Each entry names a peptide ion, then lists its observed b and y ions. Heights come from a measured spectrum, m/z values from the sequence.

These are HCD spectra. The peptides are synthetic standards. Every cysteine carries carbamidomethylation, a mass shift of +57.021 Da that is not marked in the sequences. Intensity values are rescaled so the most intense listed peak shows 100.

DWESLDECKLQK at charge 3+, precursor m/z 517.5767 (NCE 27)
147.113 7 (y1) | 275.171 4 (y2) | 302.114 25 (b2) | 338.694 1 (y5^2+) |
388.255 4 (y3) | 403.215 2 (y6^2+) | 431.156 2 (b3) | 460.729 10 (y7^2+) |
516.350 2 (y4) | 517.271 18 (y8^2+) | 560.787 53 (y9^2+) | 625.308 100 (y10^2+) |
676.381 5 (y5) | 718.348 2 (y11^2+) | 805.424 7 (y6) | 920.451 14 (y7) |
1033.535 3 (y8)

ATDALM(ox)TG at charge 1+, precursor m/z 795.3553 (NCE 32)
173.092 10 (b2) | 177.087 5 (y2) | 288.119 66 (b3) | 324.122 55 (y3) |
359.156 100 (b4) | 437.206 14 (y4) | 472.240 40 (b5) | 619.276 19 (b6)

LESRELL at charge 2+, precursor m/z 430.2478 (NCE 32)
132.102 10 (y1) | 243.134 11 (b2) | 245.186 4 (y2) | 308.158 2 (b5^2+) |
486.267 9 (b4) | 530.330 3 (y4) | 615.310 20 (b5) | 617.362 100 (y5) |
728.394 24 (b6) | 746.404 75 (y6)

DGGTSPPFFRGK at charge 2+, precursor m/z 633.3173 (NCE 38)
173.056 16 (b2) | 204.134 2 (y2) | 230.077 21 (b3) | 331.125 6 (b4) |
360.235 4 (y3) | 376.216 24 (y6^2+) | 418.157 1 (b5) | 424.742 40 (y7^2+) |
468.259 3 (y8^2+) | 507.304 9 (y4) | 654.372 14 (y5) | 751.425 74 (y6) |
848.478 100 (y7) | 935.510 30 (y8) | 1036.557 3 (y9)

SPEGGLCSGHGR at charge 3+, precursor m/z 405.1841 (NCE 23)
185.092 32 (b2) | 232.140 10 (y2) | 257.130 10 (y5^2+) | 314.135 13 (b3) |
337.145 26 (y6^2+) | 369.199 10 (y3) | 393.687 10 (y7^2+) | 422.198 19 (y8^2+) |
426.221 16 (y4) | 450.709 100 (y9^2+) | 513.253 26 (y5) | 515.230 81 (y10^2+) |
541.262 3 (b6) | 563.757 16 (y11^2+) | 673.283 13 (y6)

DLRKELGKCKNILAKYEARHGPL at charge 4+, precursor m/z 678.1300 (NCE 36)
132.102 9 (y1) | 229.118 9 (b2) | 229.155 67 (y2) | 257.161 2 (b4^2+) |
286.176 26 (y3) | 321.682 4 (b5^2+) | 325.690 11 (y6^2+) | 378.224 4 (b6^2+) |
381.209 4 (y10^3+) | 385.219 17 (b3) | 390.212 7 (y7^2+) | 410.233 4 (b10^3+) |
423.235 26 (y4) | 448.247 9 (b11^3+) | 470.782 41 (b8^2+) | 471.743 41 (y8^2+) |
485.942 13 (b12^3+) | 494.612 4 (y13^3+) | 513.314 11 (b4) | 523.636 9 (b13^3+) |
535.791 30 (y9^2+) | 547.315 7 (b14^3+) | 550.798 17 (b9^2+) | 571.309 20 (y10^2+) |
579.336 17 (y5) | 590.014 11 (b15^3+) | 614.845 30 (b10^2+) | 627.851 17 (y11^2+) |
633.352 13 (y16^3+) | 642.357 33 (b5) | 644.368 15 (b16^3+) | 650.373 100 (y6) |
671.867 22 (b11^2+) | 684.393 9 (y12^2+) | 687.382 7 (b17^3+) | 690.054 2 (y18^3+) |
728.409 39 (b12^2+) | 741.415 24 (y13^2+) | 755.441 24 (b6) | 779.416 89 (y7) |
784.951 28 (b13^2+) | 805.462 11 (y14^2+) | 808.781 4 (b20^3+) | 812.462 30 (b7) |
820.469 39 (b14^2+) | 827.788 9 (b21^3+) | 884.517 9 (b15^2+) | 885.478 15 (y15^2+) |
940.557 22 (b8) | 942.479 91 (y8) | 1070.574 22 (y9) | 1141.611 26 (y10) |
1254.695 7 (y11)

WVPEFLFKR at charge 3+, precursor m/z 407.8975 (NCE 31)
175.119 21 (y1) | 225.645 2 (y3^2+) | 282.187 3 (y4^2+) | 286.155 8 (b2) |
303.214 9 (y2) | 355.721 11 (y5^2+) | 420.242 6 (y6^2+) | 450.282 34 (y3) |
468.769 100 (y7^2+) | 518.303 6 (y8^2+) | 563.366 28 (y4) | 710.435 83 (y5) |
839.477 54 (y6) | 936.530 4 (y7)

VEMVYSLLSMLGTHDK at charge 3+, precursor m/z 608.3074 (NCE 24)
229.118 56 (b2) | 262.140 2 (y2) | 360.159 12 (b3) | 444.716 2 (y8^2+) |
500.246 3 (y4) | 557.268 14 (y5) | 601.316 8 (y11^2+) | 670.352 7 (y6) |
682.848 39 (y12^2+) | 732.382 27 (y13^2+) | 797.902 100 (y14^2+) | 801.392 6 (y7) |
862.423 29 (y15^2+) | 888.424 25 (y8) | 1001.508 8 (y9) | 1201.625 4 (y11) |
1364.688 2 (y12)

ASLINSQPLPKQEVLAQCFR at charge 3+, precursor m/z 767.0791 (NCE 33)
159.076 10 (b2) | 175.119 12 (y1) | 272.160 22 (b3) | 322.187 3 (y2) |
385.245 8 (b4) | 482.218 9 (y3) | 499.287 3 (b5) | 610.277 22 (y4) |
639.835 12 (y10^2+) | 681.314 49 (y5) | 688.361 100 (y11^2+) | 714.378 3 (b7) |
744.903 3 (y12^2+) | 793.430 71 (y13^2+) | 794.398 64 (y6) | 893.466 36 (y7) |
900.975 24 (y15^2+) | 957.996 76 (y16^2+) | 1014.538 30 (y17^2+) | 1022.509 40 (y8) |
1071.080 8 (y18^2+) | 1150.567 44 (y9) | 1278.662 7 (y10) | 1375.715 81 (y11) |
1488.799 5 (y12) | 1585.852 19 (y13)

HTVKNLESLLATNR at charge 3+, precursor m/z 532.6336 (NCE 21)
239.114 12 (b2) | 289.162 4 (y2) | 347.206 12 (b6^2+) | 387.727 4 (y7^2+) |
390.210 29 (y3) | 411.727 36 (b7^2+) | 455.243 19 (b8^2+) | 461.247 100 (y4) |
511.785 62 (b9^2+) | 568.327 54 (b10^2+) | 574.331 87 (y5) | 603.846 19 (b11^2+) |
679.394 16 (y12^2+) | 687.415 17 (y6) | 729.917 33 (y13^2+) | 774.447 54 (y7) |
822.447 4 (b7) | 903.489 12 (y8)

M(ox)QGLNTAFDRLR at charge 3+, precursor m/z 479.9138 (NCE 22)
222.656 4 (y3^2+) | 276.101 13 (b2) | 389.222 2 (y6^2+) | 439.746 9 (y7^2+) |
496.767 13 (y8^2+) | 553.309 15 (y9^2+) | 581.820 100 (y10^2+) | 645.849 13 (y11^2+)

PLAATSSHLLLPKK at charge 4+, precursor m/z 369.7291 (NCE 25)
147.113 20 (y1) | 186.634 20 (y3^2+) | 211.144 31 (b2) | 275.208 11 (y2) |
282.181 35 (b3) | 283.529 8 (y7^3+) | 312.539 2 (y8^3+) | 341.550 2 (y9^3+) |
353.218 30 (b4) | 356.260 4 (y6^2+) | 372.261 100 (y3) | 375.233 2 (y10^3+) |
383.198 45 (b8^2+) | 424.789 22 (y7^2+) | 439.740 80 (b9^2+) | 454.266 7 (b5) |
460.285 5 (y13^3+) | 468.305 22 (y8^2+) | 485.345 19 (y4) | 496.282 27 (b10^2+) |
511.821 50 (y9^2+) | 552.824 1 (b11^2+) | 562.345 70 (y10^2+) | 597.864 57 (y11^2+) |
633.382 31 (y12^2+) | 711.513 14 (y6) | 765.389 11 (b8) | 848.572 4 (y7) |
878.473 6 (b9) | 935.604 2 (y8) | 1022.636 2 (y9)